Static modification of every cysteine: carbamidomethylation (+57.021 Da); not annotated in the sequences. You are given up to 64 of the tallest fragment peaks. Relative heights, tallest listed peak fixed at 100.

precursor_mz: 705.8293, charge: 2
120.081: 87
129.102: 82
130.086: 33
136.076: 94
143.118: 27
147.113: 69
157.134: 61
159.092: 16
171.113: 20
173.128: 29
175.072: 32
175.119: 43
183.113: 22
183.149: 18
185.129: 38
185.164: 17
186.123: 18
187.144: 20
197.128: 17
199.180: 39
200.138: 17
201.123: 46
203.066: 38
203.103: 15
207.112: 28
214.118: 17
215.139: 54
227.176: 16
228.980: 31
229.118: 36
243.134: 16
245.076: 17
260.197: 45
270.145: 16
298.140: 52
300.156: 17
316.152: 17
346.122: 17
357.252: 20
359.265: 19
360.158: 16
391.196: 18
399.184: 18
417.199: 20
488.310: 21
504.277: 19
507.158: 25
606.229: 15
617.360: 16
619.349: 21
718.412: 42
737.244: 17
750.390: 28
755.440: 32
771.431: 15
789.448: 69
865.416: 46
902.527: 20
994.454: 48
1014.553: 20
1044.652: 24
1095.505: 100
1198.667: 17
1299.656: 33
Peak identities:
m/z 129.102: y1-H2O
m/z 130.086: y1-NH3
m/z 147.113: y1
m/z 175.072: a2
m/z 203.066: b2
m/z 260.197: y2
m/z 298.140: b3-H2O
m/z 316.152: b3
m/z 346.122: internal TED
m/z 359.265: y3
m/z 360.158: internal MEV
m/z 399.184: b4-H2O
m/z 417.199: b4
m/z 488.310: y4
m/z 507.158: internal EDMM
m/z 619.349: y5
m/z 750.390: y6
m/z 865.416: y7
m/z 994.454: y8
m/z 1095.505: y9
Suggested sequence: DSITEDMMEVIK (very strong, 99%)
Modified residues: none
Precursor mass error: +1.6 ppm
Intensity explained: 37%
Backbone bonds with an ion: 10 of 11
Neutral mass: 1409.644 Da
Order taken from the database: D1-S2

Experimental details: Recorded for this sample: organism: Metallosphaera javensis and Candidatus Micrarchaeota ARM-1; material: whole cells; treatment: co-culture with symbiont ARM-1. Digestion: trypsin. Acquisition: HCD on Orbitrap Exploris 480.